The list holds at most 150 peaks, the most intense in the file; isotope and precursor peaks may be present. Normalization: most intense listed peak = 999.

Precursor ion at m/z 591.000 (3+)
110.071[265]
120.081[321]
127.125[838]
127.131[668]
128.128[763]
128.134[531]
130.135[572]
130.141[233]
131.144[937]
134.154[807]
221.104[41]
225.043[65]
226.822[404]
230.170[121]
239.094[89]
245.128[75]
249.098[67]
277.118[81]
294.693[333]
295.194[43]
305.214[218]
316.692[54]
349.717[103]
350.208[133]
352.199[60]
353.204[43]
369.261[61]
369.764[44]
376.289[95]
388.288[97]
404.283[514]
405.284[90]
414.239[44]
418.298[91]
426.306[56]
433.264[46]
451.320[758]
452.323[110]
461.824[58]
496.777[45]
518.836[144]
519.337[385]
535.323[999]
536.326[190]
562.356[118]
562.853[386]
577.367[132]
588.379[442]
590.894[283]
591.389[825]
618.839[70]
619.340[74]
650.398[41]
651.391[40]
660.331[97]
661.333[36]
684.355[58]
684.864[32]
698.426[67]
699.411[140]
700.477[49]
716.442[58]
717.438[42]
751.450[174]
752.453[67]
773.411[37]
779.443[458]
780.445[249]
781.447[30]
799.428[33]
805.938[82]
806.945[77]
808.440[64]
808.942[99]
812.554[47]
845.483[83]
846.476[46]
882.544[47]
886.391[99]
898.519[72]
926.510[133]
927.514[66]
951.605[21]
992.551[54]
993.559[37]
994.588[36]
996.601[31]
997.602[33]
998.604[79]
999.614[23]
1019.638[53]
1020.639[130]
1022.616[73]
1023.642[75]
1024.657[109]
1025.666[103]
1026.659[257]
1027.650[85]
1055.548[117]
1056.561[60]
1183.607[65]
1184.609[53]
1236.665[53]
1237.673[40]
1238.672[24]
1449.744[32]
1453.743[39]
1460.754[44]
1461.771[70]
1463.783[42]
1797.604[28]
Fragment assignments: 110.071 Imm-H; 120.081 Imm-F; 127.125 tag reporter; 127.131 tag reporter; 128.128 tag reporter; 128.134 tag reporter; 130.135 tag reporter; 130.141 tag reporter; 131.144 tag reporter; 134.154 tag reporter; 245.128 int. PF; 277.118 int. FE; 294.693 y2++; 295.194 y2++ iso1; 305.214 intact tag; 350.208 y3-NH3++; 376.289 a1+; 404.283 b1+; 405.284 b1+ iso1; 414.239 y4-H2O++; 451.320 y1+; 452.323 y1+ iso1; 496.777 y5++; 535.323 b2+; 536.326 b2+ iso1; 588.379 y2+; 618.839 y7++; 619.340 y7++ iso1; 684.355 y8++; 698.426 y3-H2O+; 699.411 y3-NH3+; 716.442 y3+; 717.438 y3+ iso1; 751.450 a4+; 752.453 a4+ iso1; 779.443 b4+; 780.445 b4+ iso1; 781.447 b4+ iso2; 845.483 y4+; 898.519 a5+; 926.510 b5+; 927.514 b5+ iso1; 992.551 y5+; 993.559 y5+ iso1; 1055.548 b6+; 1056.561 b6+ iso1; 1183.607 b7+; 1184.609 b7+ iso1; 1236.665 y7+; 1237.673 y7+ iso1; 1238.672 y7+ iso2
Peptide matches: {"[TMTpro]-VMPFFEQHK[TMTpro]": 0.99}
Intensity explained: 67%
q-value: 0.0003
Stretches of unproven order: P3-F4

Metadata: The peptides result from digestion with trypsin. MS/MS acquired on Orbitrap Fusion Lumos.